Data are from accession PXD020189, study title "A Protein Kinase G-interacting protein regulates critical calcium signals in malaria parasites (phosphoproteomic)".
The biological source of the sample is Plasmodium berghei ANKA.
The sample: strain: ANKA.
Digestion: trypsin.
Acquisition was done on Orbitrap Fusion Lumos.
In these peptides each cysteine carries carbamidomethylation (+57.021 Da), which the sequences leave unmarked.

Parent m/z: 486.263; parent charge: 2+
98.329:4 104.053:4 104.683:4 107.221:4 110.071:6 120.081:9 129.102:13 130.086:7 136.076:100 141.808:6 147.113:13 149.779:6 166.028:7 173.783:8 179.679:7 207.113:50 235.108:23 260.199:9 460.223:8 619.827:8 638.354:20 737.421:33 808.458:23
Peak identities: 129.102: y(1)-H2O+, 130.086: y(1)-NH3+, 136.076: immonium Y, 147.113: y(1)+, 207.113: a(2)+, 235.108: b(2)+, 260.199: y(2)+, 638.354: y(5)+, 737.421: y(6)+, 808.458: y(7)+
Proposed sequence: YAVNTYIK
Probability correct: 99%
Modifications: none; Formula: C46H70N10O13; Explained intensity: 78%; Backbone bonds with an ion: 5 of 7; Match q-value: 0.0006; Source protein: AP-4 complex subunit epsilon, putative (PBANKA_0417300, A0A509AG51); Neutral mass: 970.511 Da; Order taken from the database: N4-Y6